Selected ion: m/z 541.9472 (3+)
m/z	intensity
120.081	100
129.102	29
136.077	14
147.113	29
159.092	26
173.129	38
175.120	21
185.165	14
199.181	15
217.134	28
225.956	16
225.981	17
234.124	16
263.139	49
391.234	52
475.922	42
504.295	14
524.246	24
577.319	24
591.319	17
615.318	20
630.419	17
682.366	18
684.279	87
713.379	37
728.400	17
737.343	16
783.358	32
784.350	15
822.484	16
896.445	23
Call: LLQEMILVC(cam)DAYR (0.99)
Mods: carbamidomethylation on C9
Molecular formula: C71H118N18O21S2
Calculated monoisotopic mass: 1622.8160 Da
Matched intensity: 29%
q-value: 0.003
Neutral mass: 1622.820 Da
Peaks accounted for: 684.279 is y_5, 783.358 is y_6, 524.246 is y_4, 896.445 is y_7, 175.120 is y_1, 615.318 is b_5, 728.400 is b_6, 199.181 is a_2, 136.077 is immonium Y

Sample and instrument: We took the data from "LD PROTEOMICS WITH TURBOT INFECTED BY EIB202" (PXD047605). Organism: Scophthalmus maximus. Sample details: material: liver lipid droplets; time: 48 hours post-injection; treatment: PBS injection (control). The enzyme used for digestion was trypsin. Instrument = Q Exactive HF; fragmentation = HCD.